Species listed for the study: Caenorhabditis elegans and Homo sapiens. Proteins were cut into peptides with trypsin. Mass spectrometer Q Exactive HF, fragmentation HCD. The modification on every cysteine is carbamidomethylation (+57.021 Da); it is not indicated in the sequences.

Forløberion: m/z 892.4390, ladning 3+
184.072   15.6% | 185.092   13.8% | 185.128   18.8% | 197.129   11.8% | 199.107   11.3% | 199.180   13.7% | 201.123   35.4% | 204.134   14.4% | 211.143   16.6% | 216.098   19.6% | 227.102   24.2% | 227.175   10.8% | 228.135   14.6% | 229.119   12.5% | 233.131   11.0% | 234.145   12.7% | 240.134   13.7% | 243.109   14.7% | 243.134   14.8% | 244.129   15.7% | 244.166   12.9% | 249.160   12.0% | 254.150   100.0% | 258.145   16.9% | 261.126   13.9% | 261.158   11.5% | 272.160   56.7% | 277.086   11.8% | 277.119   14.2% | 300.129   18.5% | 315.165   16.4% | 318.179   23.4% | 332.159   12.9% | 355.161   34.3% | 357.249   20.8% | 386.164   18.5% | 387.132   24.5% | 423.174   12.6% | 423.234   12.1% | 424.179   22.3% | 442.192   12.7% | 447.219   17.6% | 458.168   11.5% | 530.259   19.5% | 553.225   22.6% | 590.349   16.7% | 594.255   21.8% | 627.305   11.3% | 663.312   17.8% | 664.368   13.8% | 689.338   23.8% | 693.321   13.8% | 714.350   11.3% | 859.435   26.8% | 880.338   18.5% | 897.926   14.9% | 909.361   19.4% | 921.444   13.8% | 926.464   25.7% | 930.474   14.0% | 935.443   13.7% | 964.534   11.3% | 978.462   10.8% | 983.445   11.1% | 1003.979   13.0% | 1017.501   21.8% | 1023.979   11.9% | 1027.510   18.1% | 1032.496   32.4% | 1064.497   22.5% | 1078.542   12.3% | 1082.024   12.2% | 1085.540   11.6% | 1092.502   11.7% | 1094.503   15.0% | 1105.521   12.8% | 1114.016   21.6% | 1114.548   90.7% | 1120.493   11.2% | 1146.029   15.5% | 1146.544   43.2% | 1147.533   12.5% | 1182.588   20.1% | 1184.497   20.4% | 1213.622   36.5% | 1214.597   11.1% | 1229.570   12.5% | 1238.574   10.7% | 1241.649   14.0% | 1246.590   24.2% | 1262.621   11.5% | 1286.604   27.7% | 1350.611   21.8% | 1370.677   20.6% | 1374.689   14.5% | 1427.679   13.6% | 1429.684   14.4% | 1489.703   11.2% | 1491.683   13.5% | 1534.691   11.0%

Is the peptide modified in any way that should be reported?
Yes, it is modified: oxidation on M10 and oxidation on M20.

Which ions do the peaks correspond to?
204.13 y2 +GK | 318.18 y3 +N | 447.22 y4 +E | 594.26 y5 +M[+15.9949] | 693.32 y6 +V | 935.44 y8 +EI | 1246.59 y11 +PVD | 1374.69 y12 +K | 1489.70 y13 +D | 1064.50 y19++ | 1146.03 y20++ +Y | 201.12 b2 +LS | 272.16 b3 +A | 926.46 b9 | 530.26 y5-CH4SO | 1085.54 y10-CH4SO | 1229.57 y11-NH3 | 1032.50 y19-CH4SO++ | 254.15 b3-H2O | 244.17 a3 | 216.10 int(GGT)

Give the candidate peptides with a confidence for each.
LSAIYGGTYM[+15.9949]LDKPVDEIVM[+15.9949]ENGK (confidence 99%)

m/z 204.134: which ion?
Ion: y2. m/z: 204.134. Corresponds to the last 2 residues (GK), charge 1+.

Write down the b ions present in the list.
b2, b3 and b9.

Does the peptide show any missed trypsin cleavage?
No.